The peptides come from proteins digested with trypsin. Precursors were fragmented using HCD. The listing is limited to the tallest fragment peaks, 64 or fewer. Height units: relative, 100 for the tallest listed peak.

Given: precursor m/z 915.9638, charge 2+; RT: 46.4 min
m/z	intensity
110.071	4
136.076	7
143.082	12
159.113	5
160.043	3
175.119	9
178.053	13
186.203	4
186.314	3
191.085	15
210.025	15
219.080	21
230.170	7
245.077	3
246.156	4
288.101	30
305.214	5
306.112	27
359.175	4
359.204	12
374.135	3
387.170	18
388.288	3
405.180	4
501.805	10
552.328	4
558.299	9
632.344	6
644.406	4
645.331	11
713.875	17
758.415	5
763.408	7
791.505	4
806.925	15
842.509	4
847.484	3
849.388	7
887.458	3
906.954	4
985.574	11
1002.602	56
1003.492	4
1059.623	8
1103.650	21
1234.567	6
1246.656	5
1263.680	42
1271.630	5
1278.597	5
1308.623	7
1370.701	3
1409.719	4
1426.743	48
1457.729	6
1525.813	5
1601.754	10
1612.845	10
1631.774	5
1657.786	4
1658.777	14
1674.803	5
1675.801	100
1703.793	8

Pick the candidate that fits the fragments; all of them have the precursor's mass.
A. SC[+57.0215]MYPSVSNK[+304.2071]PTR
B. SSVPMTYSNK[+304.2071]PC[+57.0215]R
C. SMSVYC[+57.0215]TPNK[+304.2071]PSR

C, namely SMSVYC[+57.0215]TPNK[+304.2071]PSR. For the b and y ions, the match counts are 1 for A, 1 for B and 18 for C.

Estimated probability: 99%
Peaks accounted for: y1 175.119; y3 359.204; y4 791.505; y6 1002.602; y6^2+ 501.805; y7 1103.650; y7^2+ 552.328; y8 1263.680; y8^2+ 632.344; y9 1426.743; y9^2+ 713.875; y10 1525.813; y10^2+ 763.408; y11 1612.845; y11^2+ 806.925; b2 219.080; b3 306.112; b4 405.180; y6-NH3 985.574; y8-NH3 1246.656; y9-NH3 1409.719; b3-H2O 288.101; b4-H2O 387.170; a2 191.085; parent-H2O^2+ 906.954; internal PNK[+304.2071] 644.406; imm(Y) 136.076; cleaved tag 305.214